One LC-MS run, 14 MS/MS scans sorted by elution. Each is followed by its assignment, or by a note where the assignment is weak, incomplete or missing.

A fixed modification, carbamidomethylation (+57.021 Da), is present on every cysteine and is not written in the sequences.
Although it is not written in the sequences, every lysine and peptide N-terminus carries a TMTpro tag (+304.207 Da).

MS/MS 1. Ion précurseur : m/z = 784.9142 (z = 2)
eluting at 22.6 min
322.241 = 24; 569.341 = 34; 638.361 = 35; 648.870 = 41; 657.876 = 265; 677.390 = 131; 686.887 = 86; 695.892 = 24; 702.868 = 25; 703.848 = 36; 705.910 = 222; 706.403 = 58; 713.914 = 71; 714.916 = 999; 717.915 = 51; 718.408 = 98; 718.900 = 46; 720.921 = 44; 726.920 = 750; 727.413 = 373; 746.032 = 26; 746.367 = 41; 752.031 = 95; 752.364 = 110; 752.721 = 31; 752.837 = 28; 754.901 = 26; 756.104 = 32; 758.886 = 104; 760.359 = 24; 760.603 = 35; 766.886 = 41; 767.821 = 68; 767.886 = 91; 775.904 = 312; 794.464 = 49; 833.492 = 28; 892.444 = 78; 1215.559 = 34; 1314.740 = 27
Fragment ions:
569.341: y5
892.444: y7
677.390: b3
833.492: b4
638.361: y6-H3PO4
794.464: y7-H3PO4
648.870: b9-H3PO4 2+
775.904: p-H2O 2+
Assignment: TRDRS[+79.9663]PSPLR
Confidence in the match: 0.85
Not ruled out: another sequence or form (confidence 0.15)
Neutral mass: 1567.814 Da
Order taken from the database: T1-D3, P6-R10

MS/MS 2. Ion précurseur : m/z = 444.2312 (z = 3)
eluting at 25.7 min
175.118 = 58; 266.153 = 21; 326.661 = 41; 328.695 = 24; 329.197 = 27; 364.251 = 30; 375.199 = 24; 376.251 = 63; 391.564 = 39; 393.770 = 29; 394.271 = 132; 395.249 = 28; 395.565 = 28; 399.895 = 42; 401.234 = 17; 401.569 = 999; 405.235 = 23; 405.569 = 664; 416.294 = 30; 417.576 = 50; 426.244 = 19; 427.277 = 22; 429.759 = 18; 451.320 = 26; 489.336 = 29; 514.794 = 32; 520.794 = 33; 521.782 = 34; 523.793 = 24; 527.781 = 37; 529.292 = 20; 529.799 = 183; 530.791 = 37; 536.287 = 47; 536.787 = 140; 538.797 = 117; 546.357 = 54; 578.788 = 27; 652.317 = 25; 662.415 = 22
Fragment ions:
175.118: y1
375.199: y3
266.153: y4 2+
376.251: b1
489.336: b2
546.357: b3
578.788: b8 2+
429.759: b6-H3PO4 2+
529.799: b8-H3PO4 2+
Assignment: ALGSS[+79.9663]RAER
Confidence in the match: 0.55
Not ruled out: ALGS[+79.9663]SRAER (confidence 0.35)
Neutral mass: 1329.672 Da

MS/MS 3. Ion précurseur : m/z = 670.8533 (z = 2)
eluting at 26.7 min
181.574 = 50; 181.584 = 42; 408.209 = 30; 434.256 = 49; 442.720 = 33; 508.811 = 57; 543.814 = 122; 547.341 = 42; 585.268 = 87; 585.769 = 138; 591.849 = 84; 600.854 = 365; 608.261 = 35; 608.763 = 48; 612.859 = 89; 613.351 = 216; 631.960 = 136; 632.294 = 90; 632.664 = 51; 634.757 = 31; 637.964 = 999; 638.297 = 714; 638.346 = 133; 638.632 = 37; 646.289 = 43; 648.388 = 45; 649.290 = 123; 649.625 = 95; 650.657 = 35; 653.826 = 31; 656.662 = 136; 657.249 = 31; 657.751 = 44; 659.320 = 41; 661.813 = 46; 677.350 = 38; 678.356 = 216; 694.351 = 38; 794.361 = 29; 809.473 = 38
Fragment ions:
794.361: y6
434.256: b1
547.341: b2
608.261: y4-H2O
809.473: y7-H3PO4
Assignment: EIPARQS[+79.9663]R
Confidence in the match: 0.90
Not ruled out: none
Neutral mass: 1339.692 Da
Order taken from the database: P3-R8

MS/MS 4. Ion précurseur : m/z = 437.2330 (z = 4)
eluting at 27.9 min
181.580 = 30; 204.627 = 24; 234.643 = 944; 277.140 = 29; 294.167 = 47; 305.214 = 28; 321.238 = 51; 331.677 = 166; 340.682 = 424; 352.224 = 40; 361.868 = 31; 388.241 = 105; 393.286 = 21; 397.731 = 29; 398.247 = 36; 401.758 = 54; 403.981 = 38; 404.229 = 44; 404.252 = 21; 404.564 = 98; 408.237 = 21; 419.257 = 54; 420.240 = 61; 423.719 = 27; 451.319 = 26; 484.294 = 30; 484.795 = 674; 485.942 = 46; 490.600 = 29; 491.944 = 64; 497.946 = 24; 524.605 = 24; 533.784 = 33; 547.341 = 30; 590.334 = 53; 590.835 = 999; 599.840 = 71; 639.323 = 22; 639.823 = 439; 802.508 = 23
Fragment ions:
234.643: y3 2+
340.682: y5 2+
547.341: b2
352.224: b3 2+
802.508: b4
401.758: b4 2+
533.784: b6 2+
639.823: b8 2+
524.605: b10 3+
331.677: y5-H2O 2+
423.719: y7-H3PO4 2+
484.795: b6-H3PO4 2+
590.835: b8-H3PO4 2+
294.167: internal-HR
305.214: cleaved tag
Assignment: LERVPS[+79.9663]PDHRR
Confidence in the match: 0.95
Not ruled out: none
Neutral mass: 1744.903 Da
Order taken from the database: L1-E2, P5-S6, P7-D8, H9-R10

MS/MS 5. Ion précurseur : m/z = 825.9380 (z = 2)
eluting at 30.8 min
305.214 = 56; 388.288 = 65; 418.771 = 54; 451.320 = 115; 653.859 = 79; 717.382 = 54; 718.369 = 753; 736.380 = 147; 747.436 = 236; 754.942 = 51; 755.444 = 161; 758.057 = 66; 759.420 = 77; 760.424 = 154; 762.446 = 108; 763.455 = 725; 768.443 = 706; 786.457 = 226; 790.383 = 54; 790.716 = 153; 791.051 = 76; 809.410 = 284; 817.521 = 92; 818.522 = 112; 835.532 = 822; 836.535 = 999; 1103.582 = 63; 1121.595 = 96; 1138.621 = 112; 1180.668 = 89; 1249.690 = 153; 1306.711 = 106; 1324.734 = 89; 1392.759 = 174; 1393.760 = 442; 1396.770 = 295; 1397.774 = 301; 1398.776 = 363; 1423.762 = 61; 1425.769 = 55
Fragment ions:
451.320: y1
835.532: y4
817.521: y4-H2O
718.369: b4-H3PO4
305.214: cleaved tag
Assignment: S[+79.9663]QTDVREK
Confidence in the match: 0.55
Not ruled out: SQT[+79.9663]DVREK (confidence 0.25); QS[+79.9663]SEVREK (confidence 0.10)
Neutral mass: 1649.861 Da

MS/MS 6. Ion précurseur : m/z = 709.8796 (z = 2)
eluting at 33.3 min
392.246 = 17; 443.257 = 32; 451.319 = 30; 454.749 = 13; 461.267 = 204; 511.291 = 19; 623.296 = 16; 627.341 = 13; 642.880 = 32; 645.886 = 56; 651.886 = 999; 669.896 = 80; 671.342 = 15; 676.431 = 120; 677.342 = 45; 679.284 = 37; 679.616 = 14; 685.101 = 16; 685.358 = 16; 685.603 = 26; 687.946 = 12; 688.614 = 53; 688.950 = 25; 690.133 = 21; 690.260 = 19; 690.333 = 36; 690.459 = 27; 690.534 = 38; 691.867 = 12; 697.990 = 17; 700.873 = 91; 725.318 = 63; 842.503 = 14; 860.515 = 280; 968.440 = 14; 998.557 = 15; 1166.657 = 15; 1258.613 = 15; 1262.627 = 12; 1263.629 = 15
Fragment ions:
451.319: y1
676.431: y3
860.515: y5
392.246: b1
968.440: b6
842.503: y5-H2O
461.267: b2-H3PO4
725.318: b4-H2O
700.873: p-H2O 2+
Assignment: SS[+79.9663]PSPQK
Confidence in the match: 0.98
Not ruled out: none
Neutral mass: 1417.745 Da
Order taken from the database: P3-S4, P5-Q6

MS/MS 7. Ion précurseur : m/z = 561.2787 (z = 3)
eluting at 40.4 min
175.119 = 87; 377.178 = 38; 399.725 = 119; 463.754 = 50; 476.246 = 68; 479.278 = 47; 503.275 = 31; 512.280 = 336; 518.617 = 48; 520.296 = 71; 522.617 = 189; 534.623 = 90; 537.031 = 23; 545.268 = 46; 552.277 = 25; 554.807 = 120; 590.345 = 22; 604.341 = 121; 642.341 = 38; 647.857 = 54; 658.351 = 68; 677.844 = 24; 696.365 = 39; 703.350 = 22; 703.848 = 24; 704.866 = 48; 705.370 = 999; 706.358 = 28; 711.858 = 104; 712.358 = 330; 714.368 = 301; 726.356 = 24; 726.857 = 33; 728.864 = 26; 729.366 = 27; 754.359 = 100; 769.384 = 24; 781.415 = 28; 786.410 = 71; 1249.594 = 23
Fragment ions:
175.119: y1
377.178: y3
476.246: y4
479.278: b2
642.341: b3
399.725: b4 2+
463.754: b5 2+
520.296: b6 2+
754.359: b10 2+
545.268: y5-H3PO4
658.351: y6-H3PO4
786.410: y7-H3PO4
781.415: b4-NH3
554.807: b7-H3PO4 2+
604.341: b8-H3PO4 2+
647.857: b9-H3PO4 2+
705.370: b10-H3PO4 2+
Assignment: SSYRQLS[+79.9663]VSDR
Confidence in the match: 0.99
Not ruled out: none
Neutral mass: 1680.814 Da
Order taken from the database: S1-S2, S9-D10

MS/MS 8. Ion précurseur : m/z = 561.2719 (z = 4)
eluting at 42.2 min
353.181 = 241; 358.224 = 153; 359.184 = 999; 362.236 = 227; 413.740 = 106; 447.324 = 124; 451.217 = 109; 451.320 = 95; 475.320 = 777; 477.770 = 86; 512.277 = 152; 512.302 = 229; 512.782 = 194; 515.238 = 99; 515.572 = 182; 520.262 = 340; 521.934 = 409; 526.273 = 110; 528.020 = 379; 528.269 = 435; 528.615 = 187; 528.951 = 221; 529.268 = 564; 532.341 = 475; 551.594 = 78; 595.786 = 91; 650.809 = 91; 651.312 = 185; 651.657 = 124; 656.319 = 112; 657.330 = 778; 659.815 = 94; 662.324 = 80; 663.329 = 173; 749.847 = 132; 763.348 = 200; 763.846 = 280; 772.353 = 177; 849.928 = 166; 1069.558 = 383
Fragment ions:
359.184: y8 3+
595.786: y9 2+
659.815: y10 2+
362.236: b1
475.320: b2
532.341: b3
529.268: y8-H2O 2+
650.809: y10-H2O 2+
1069.558: b8-H3PO4
849.928: b13-H3PO4 2+
447.324: a2
Assignment: GLGPS[+79.9663]QQDPNRFDRDR
Confidence in the match: 0.99
Not ruled out: none
Neutral mass: 2241.058 Da
Order taken from the database: P4-Q6, P9-R16

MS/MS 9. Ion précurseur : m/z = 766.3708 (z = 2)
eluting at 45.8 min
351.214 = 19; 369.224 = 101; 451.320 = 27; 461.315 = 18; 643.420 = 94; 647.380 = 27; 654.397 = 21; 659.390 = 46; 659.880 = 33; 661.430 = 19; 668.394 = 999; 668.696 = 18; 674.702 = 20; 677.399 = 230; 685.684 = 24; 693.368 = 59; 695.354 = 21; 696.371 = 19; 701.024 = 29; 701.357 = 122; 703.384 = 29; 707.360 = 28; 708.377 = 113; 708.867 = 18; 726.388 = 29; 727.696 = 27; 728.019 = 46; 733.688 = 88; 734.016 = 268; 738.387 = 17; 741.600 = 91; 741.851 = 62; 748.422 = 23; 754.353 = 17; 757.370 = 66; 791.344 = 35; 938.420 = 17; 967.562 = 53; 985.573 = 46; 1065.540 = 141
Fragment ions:
369.224: y3
791.344: y7
461.315: b1
351.214: y3-H2O
693.368: y7-H3PO4
643.420: b3-H3PO4
1065.540: b7-H3PO4
757.370: p-H2O 2+
Assignment: RLS[+79.9663]PSAS[+79.9663]PPR
Confidence in the match: 0.85
Not ruled out: another sequence or form (confidence 0.15)
Neutral mass: 1530.727 Da
Order taken from the database: L2-S3, P4-S7, P8-R10

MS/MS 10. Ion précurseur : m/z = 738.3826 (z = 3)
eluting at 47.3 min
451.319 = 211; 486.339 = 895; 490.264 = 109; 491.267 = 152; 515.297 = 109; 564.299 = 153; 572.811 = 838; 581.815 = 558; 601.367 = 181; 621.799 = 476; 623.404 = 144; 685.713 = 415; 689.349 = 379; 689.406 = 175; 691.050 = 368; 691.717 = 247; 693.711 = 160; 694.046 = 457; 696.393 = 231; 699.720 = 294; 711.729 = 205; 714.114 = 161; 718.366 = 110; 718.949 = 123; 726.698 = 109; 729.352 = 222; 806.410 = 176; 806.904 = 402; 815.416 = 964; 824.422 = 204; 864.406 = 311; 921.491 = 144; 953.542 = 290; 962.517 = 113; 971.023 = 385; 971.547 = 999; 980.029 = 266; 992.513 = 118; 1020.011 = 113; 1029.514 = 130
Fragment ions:
486.339: y4
601.367: y5
971.547: y8
621.799: b8 2+
864.406: b12 2+
1020.011: b15 2+
953.542: y8-H2O
515.297: b7-H3PO4 2+
572.811: b8-H3PO4 2+
815.416: b12-H3PO4 2+
921.491: b14-H3PO4 2+
971.023: b15-H3PO4 2+
Assignment: GRRQS[+79.9663]GTDLQEDVIVR
Confidence in the match: 0.60
Not ruled out: GRRQSGT[+79.9663]DLQEDVIVR (confidence 0.30)
Neutral mass: 2212.126 Da

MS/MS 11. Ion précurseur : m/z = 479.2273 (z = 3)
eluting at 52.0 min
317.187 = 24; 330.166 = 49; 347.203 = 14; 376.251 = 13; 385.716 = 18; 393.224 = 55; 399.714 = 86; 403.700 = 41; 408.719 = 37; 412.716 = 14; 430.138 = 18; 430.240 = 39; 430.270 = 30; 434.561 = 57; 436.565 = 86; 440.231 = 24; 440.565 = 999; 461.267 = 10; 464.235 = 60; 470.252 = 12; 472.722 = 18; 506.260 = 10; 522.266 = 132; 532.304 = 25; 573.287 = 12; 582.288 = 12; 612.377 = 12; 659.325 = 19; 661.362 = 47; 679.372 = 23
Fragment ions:
393.224: y3
522.266: y4
659.325: y5
330.166: y5 2+
403.700: y6 2+
376.251: b1
532.304: b3-H3PO4
679.372: b4-H3PO4
408.719: b5-H3PO4 2+
582.288: b8-H3PO4 2+
Assignment: ASS[+79.9663]FHEFAR
Confidence in the match: 0.50
Not ruled out: AS[+79.9663]SFHEFAR (confidence 0.45)
Neutral mass: 1434.660 Da

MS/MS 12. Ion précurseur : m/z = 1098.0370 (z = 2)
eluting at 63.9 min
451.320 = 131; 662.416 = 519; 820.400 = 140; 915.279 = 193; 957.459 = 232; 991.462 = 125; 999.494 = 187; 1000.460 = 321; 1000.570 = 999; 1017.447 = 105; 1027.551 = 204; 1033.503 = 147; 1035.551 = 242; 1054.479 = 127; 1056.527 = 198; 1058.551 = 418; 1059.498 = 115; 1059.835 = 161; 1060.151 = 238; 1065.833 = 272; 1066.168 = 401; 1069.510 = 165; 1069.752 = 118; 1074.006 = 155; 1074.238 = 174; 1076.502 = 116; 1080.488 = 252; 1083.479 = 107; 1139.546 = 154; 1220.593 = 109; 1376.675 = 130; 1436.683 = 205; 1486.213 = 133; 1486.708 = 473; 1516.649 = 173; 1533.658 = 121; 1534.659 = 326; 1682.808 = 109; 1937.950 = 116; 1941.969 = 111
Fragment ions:
451.320: y1
662.416: y3
1139.546: y6
820.400: b5
957.459: b6
1056.527: b7
1533.658: b10
1220.593: y7-H2O
1486.708: y9-H2O
Assignment: AGEEEHVY[+79.9663]SFPNK
Confidence in the match: 0.75
Not ruled out: AGEEEHVYS[+79.9663]FPNK (confidence 0.10)
Neutral mass: 2194.059 Da

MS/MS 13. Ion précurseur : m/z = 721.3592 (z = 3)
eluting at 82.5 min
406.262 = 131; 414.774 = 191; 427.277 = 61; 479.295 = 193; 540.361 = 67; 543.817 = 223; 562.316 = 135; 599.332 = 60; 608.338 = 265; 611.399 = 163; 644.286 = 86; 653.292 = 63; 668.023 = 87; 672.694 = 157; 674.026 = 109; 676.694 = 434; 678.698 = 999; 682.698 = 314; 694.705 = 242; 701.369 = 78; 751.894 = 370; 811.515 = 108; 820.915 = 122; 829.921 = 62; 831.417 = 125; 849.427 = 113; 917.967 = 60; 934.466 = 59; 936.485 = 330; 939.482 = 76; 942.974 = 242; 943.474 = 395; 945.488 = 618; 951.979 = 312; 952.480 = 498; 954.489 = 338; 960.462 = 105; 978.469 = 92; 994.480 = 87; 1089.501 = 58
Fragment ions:
414.774: y7 2+
479.295: y8 2+
543.817: y9 2+
608.338: y10 2+
701.369: y12 2+
751.894: y13 2+
406.262: b1
994.480: b15 2+
427.277: y3-NH3
540.361: y4-NH3
611.399: y5-NH3
811.515: y7-NH3
599.332: y10-H2O 2+
829.921: y15-H3PO4 2+
562.316: b3-H3PO4
849.427: b6-H3PO4
978.469: b7-H3PO4
945.488: b15-H3PO4 2+
Assignment: TSS[+79.9663]TGEEEESLAILRR
Confidence in the match: 0.85
Not ruled out: TS[+79.9663]STGEEEESLAILRR (confidence 0.10)
Neutral mass: 2161.056 Da
Order taken from the database: S2-S3, G5-E6, S10-R15

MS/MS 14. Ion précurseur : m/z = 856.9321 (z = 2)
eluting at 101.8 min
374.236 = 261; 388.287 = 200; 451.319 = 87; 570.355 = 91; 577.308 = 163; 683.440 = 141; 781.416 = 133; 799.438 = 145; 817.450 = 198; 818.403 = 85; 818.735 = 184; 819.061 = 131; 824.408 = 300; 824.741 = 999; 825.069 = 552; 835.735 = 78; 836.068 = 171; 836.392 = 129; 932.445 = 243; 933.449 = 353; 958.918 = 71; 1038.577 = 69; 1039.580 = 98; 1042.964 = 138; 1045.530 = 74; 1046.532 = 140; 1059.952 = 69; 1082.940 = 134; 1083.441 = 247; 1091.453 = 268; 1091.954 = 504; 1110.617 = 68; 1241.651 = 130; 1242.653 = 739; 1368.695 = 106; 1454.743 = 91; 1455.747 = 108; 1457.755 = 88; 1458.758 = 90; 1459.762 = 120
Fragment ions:
577.308: y5
932.445: y8
1045.530: y9
1241.651: y11
781.416: b4
570.355: b3-H3PO4
683.440: b4-H3PO4
1038.577: b7-H3PO4
Assignment: S[+79.9663]PVLPEEAPFSR
Confidence in the match: 0.90
Not ruled out: none
Neutral mass: 1711.850 Da
Order taken from the database: P2-V3, P5-E7, A8-R12

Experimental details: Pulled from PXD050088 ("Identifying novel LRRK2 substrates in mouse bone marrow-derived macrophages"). Source organism: Mus musculus. The study asks how the Parkinson's disease-linked LRRK2 G2019S variant, and a kinase-dead D1994A mutant, change LRRK2 substrate phosphorylation in mouse bone marrow-derived macrophages after lysosomal damage. Wild-type and mutant macrophages, untreated or treated with LLOMe, were compared by TMTpro 16-plex proteomics and phosphoproteomics with four replicates per condition. The sample: material: bone marrow-derived macrophages. The proteins underwent trypsin digestion. Spectra were recorded on Orbitrap Eclipse using CID fragmentation.